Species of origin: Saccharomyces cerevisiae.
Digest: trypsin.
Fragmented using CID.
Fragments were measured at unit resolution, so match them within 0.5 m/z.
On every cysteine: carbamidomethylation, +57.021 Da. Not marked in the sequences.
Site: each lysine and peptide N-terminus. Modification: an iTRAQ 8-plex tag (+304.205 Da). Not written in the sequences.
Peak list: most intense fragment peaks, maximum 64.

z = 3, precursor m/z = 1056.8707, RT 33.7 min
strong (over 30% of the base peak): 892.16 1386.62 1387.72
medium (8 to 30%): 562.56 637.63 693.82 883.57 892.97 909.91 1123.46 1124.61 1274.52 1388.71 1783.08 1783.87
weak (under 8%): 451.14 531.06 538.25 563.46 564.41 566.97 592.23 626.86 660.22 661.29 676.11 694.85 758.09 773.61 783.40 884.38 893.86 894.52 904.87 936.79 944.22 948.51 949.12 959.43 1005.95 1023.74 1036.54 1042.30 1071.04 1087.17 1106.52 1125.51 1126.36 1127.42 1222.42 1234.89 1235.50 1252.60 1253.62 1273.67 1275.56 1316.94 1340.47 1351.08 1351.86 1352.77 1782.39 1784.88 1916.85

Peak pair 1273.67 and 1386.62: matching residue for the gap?
The gap comes to 112.95. The residue that fits is leucine or isoleucine (L/I), residue mass 113.08.

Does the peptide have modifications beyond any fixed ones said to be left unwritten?
No, there is none to report.

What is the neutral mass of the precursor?
It is 3167.590 Da, since (m/z − 1.00728) × 3 gives that value.

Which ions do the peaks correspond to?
[(451.14, "y(1) +K"), (538.25, "y(2) +S"), (783.40, "y(5) +GST"), (1123.46, "y(8) +PEN"), (562.56, "y(8)++"), (1252.60, "y(9) +E"), (626.86, "y(9)++"), (892.16, "y(14)++"), (948.51, "y(15)++ +I"), (592.23, "b(3) +STV"), (1126.36, "b(8)"), (1273.67, "b(9) +F"), (637.63, "b(9)++"), (1386.62, "b(10) +I"), (693.82, "b(10)++"), (909.91, "b(14)++"), (1916.85, "b(15) +V"), (1106.52, "y(8)-NH3"), (1235.50, "y(9)-NH3"), (883.57, "y(14)-NH3++"), (661.29, "b(4)-H2O"), (1387.72, "b(10) M+1")]

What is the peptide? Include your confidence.
* STVSNEFGFIPGNYVEPENGSTSK - high, 99%

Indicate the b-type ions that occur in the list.
b3, b8, b9, b10, b14 and b15.

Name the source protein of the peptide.
Actin cytoskeleton-regulatory complex protein SLA1 (SLA1, P32790), residues 113 to 136.

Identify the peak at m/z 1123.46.
That's y(8) at m/z 1123.46, in other words the last 8 residues (PENGSTSK), charge 1+.

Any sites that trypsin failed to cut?
No.